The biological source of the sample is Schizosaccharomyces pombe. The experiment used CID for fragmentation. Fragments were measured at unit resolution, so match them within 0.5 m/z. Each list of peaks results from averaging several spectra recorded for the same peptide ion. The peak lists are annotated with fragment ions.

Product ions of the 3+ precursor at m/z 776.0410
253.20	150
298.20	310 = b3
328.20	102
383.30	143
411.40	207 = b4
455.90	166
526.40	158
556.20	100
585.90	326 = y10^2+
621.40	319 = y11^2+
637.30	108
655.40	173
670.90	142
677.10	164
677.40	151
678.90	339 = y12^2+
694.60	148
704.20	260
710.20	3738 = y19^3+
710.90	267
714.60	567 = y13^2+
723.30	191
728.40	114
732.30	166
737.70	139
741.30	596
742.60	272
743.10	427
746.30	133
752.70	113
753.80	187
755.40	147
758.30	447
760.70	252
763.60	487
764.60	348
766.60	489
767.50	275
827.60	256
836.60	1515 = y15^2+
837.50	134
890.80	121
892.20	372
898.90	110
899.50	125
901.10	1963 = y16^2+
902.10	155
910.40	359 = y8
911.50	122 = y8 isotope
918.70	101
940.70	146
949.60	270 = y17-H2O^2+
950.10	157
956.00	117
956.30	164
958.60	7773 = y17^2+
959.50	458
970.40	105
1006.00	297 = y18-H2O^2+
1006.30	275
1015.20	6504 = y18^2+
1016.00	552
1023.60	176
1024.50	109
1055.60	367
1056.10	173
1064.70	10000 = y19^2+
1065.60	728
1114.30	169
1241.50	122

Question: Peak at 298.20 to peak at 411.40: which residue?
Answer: Spacing 113.20 -> leucine or isoleucine (L/I), residue mass 113.08.

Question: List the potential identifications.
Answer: VVVLDEEDADAFLHPEEAEAK
ID confidence: 0.99

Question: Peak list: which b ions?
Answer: b3 and b4.

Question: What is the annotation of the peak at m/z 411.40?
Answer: The ion observed at m/z 411.40 is b4. It represents the first 4 residues (VVVL), charge 1+.

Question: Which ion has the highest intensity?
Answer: Identity of m/z 1064.70: y19^2+ - the last 19 residues (VLDEEDADAFLHPEEAEAK), charge 2+.